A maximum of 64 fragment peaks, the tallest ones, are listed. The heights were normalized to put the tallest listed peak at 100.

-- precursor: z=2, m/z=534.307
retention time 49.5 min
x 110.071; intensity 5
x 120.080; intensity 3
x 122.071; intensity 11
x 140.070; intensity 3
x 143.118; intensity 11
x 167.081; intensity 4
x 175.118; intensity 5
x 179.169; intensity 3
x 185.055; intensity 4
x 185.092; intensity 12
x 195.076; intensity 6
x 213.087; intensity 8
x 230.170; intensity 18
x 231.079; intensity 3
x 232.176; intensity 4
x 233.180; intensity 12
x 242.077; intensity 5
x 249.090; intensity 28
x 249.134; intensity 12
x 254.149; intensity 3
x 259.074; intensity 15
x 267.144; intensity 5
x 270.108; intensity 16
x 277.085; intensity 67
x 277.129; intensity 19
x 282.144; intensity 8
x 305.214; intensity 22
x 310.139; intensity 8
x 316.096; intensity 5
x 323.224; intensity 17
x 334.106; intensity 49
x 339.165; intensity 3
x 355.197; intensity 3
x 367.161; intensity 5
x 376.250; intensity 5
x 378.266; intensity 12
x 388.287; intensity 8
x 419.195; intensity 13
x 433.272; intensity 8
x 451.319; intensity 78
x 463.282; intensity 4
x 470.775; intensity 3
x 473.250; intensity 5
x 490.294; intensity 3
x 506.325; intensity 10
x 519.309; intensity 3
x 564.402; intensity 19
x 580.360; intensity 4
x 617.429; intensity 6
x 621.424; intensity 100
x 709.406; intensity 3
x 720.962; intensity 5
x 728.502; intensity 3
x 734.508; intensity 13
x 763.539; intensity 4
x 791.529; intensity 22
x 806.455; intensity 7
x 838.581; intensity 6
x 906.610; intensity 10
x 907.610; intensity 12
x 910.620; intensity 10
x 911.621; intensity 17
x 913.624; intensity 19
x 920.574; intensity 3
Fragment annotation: 213.087 -> b2-CH4SO; 249.090 -> a2; 259.074 -> b2-H2O; 270.108 -> b3-CH4SO; 277.085 -> b2; 305.214 -> tag ion; 316.096 -> b3-H2O; 334.106 -> b3; 451.319 -> y1; 564.402 -> y2; 621.424 -> y3; 734.508 -> y4; 791.529 -> y5; 920.574 -> y6
Likeliest peptide: M(ox)EGIGLK(tmtpro) (0.99)
PTMs: oxidation on M1 and a TMTpro tag on K7; Chemical formula: C40[13C]7H83N9[15N]2O14S; Backbone bonds with an ion: 6 of 6; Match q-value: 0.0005; Organism: Homo sapiens; Measured neutral mass: 1066.599 Da; Residues whose order the peaks leave open: none

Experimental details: Organism: Homo sapiens. Peptides were generated by digestion with trypsin. Mass spectrometer: Orbitrap Exploris 480. Fragmentation method: HCD.